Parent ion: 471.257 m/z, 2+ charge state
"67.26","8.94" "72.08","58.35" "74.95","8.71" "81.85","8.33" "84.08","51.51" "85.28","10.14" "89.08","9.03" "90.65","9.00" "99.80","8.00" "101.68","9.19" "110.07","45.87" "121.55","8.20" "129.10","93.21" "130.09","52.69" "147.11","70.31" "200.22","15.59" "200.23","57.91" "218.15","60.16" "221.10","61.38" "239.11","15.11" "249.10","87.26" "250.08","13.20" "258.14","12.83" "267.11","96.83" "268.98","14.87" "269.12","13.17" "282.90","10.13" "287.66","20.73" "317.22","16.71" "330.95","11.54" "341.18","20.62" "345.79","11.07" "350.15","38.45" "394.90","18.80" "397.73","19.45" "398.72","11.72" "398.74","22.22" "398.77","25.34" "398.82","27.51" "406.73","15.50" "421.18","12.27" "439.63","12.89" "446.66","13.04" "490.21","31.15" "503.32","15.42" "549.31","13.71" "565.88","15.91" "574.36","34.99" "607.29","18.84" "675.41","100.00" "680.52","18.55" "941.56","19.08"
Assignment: EHTASVVAK
Confidence: near certain, 99%
Calculated mass: 940.4978 Da
Explained intensity: 62%
Bond coverage: 7 of 8
Neutral mass: 940.499 Da
Order not fixed by the main ion series: S5-V6
Annotation: immonium V 72.08 | immonium K-17 84.08 | immonium H 110.07 | y1-18 129.10 | y1-17 130.09 | y1 147.11 | y2 218.15 | a2 239.11 | b2-18 249.10 | int ASV 258.14 | b2 267.11 | y3 317.22 | b3-18 350.15 | y8-18^2 397.73 | y8^2 406.73 | b4-18 421.18 | y5 503.32 | y6 574.36 | b6-18 607.29 | y7 675.41

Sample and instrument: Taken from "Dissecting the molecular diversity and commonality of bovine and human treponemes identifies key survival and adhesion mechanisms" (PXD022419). The proteins had been digested by trypsin. Instrument = Q Exactive.